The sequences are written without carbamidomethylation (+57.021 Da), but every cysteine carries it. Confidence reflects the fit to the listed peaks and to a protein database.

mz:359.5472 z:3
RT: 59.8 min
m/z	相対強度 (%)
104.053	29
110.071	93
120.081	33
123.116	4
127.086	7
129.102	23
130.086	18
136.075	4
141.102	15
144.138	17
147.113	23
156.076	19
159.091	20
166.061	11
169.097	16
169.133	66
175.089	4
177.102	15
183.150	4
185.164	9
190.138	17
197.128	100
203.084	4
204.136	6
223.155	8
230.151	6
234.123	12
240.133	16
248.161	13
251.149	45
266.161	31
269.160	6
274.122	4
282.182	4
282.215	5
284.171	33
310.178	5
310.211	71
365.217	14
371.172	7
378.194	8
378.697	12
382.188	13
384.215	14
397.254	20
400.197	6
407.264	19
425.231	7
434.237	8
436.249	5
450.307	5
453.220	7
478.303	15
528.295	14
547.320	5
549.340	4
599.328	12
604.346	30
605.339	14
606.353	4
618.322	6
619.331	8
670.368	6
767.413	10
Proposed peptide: PVIPAAMLHK, probability 99%
Modifications: none
Elemental formula: C50H85N13O11S
Monoisotopic mass: 1075.6212 Da
Precursor mass error: -1.3 ppm
Explained intensity: 68%
Neutral mass: 1075.620 Da
Peak assignments: 197.128 [b2]; 110.071 [immonium H]; 310.211 [b3]; 169.133 [a2]; 251.149 [int LH]; 284.171 [y2]; 266.161 [y2-H2O]; 104.053 [immonium M]; 147.113 [y1]; 129.102 [y1-H2O]; 397.254 [y3]; 407.264 [b4]; 130.086 [y1-NH3]; 169.097 [int PA]; 240.133 [int PAA]; 478.303 [b5]; 141.102 [int PA-CO]; 384.215 [y7^2]; 528.295 [y4]; 382.188 [int MLH]; 599.328 [y5]; 223.155 [int LH-CO]; 371.172 [int PAAM]; 670.368 [y6]; 282.215 [a3]; 450.307 [a5]; 203.084 [int AM]; 282.182 [int IPA]; 274.122 [int AAM]; 549.340 [b6]; 175.089 [int AM-CO]

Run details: The peptides result from digestion with trypsin. The instrument in this experiment was Q Exactive; ions were fragmented by HCD.